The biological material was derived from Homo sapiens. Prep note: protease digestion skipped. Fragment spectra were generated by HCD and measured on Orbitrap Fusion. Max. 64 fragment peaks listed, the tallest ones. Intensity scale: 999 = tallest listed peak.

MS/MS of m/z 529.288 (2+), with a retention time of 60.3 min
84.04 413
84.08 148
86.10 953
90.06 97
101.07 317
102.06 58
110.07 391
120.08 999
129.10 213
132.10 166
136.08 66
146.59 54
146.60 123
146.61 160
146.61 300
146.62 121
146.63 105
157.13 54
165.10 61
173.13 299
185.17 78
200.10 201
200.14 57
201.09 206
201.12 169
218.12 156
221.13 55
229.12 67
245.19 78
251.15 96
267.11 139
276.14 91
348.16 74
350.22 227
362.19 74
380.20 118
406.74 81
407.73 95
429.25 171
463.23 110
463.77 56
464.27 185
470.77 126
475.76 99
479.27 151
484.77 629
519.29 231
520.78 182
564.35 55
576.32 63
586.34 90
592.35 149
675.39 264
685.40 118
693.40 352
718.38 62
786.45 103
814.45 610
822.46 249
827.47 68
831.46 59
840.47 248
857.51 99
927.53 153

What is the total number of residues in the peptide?
Number of residues: 9.

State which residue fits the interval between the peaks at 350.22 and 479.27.
The interval measures 129.05 and matches glutamate (E), residue mass 129.04.

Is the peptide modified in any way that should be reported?
None.

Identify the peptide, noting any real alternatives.
VLHELTFQA
Reliability: firm
Could also be: n/a

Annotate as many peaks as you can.
- E-H2O immonium, 84.04
- L/I immonium, 86.10
- y1, 90.06
- Q immonium, 101.07
- E immonium, 102.06
- H immonium, 110.07
- F immonium, 120.08
- a2, 185.17
- y2-H2O, 200.10
- y2-NH3, 201.09
- y2, 218.12
- internal-LH, 251.15
- internal-HE, 267.11
- internal-FQ, 276.14
- y3-NH3, 348.16
- b3, 350.22
- internal-LHE-H2O, 362.19
- internal-LHE, 380.20
- b8-H2O++, 475.76
- b4, 479.27
- b8++, 484.77
- p-NH3++, 520.78
- a5, 564.35
- b5, 592.35
- b6-H2O, 675.39
- b6, 693.40
- b7-H2O, 822.46
- b7, 840.47

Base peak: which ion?
Peak m/z 120.08 -> F immonium: the immonium ion of phenylalanine.